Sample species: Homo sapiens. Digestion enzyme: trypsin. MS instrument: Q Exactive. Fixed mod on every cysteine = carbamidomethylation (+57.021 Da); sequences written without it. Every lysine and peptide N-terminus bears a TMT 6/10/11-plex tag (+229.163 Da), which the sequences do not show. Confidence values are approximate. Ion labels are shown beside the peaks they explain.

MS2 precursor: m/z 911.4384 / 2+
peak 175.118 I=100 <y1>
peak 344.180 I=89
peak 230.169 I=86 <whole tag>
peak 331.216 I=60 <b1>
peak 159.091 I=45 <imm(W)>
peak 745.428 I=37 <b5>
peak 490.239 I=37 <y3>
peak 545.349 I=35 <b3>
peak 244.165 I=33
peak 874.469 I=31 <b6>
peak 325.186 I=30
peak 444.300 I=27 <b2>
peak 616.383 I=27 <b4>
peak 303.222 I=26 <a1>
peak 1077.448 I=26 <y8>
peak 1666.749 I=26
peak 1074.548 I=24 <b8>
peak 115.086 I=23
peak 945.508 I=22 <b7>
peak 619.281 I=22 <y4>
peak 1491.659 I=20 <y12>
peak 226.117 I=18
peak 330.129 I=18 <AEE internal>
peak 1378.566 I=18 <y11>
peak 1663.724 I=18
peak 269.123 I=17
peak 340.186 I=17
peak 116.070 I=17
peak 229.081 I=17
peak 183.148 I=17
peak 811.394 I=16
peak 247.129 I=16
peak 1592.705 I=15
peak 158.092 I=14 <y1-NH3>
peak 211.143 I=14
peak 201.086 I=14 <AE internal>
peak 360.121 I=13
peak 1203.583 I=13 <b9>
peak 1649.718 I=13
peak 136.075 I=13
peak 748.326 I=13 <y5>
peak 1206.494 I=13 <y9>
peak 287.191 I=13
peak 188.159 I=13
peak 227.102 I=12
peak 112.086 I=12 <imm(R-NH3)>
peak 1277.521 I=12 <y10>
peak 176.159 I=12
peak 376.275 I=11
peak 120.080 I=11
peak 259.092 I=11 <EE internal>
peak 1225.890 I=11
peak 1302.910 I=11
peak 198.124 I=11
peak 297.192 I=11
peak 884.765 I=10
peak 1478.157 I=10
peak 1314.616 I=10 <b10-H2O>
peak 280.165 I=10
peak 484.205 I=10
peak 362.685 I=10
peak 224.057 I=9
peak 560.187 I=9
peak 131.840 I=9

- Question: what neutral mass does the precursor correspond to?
  Multiplying (m/z − 1.00728) by 2 gives a neutral mass of 1820.862 Da.

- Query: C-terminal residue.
  Arginine (R).

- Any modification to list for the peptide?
  No reportable modification.

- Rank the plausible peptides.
  TLTAEEAEEEWER, probability 99%

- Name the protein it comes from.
  General transcription factor IIF subunit 1 (GTF2F1, P35269), residues 154 to 166.

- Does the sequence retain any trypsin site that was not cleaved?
  It has none.